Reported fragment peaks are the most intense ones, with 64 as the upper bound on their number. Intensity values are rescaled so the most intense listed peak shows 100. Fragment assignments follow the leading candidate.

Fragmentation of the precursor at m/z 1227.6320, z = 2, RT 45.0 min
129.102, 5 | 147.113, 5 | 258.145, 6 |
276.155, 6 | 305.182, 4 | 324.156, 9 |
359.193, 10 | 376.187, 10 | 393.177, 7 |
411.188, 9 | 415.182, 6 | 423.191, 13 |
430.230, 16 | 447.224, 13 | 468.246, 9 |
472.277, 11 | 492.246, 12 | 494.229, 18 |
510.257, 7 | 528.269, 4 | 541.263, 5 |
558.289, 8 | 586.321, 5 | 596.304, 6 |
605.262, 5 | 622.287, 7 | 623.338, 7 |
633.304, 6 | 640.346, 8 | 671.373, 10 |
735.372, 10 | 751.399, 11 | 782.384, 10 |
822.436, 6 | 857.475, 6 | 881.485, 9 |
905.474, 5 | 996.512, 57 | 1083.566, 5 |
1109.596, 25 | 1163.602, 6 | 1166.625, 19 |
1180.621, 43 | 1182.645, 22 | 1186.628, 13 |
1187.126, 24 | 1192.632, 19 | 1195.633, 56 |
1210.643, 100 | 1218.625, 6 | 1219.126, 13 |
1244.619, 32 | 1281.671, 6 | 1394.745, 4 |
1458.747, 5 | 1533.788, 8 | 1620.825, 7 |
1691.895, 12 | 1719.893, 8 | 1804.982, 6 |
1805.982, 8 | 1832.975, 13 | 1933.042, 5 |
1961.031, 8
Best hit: not identified
Neutral mass: 2453.249 Da

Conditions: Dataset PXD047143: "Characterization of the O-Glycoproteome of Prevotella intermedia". Organism: Prevotella intermedia ATCC 25611 = DSM 20706. Recorded for this sample: strain: ATCC 25611. Protease used: trypsin. The instrument was Orbitrap Fusion Lumos.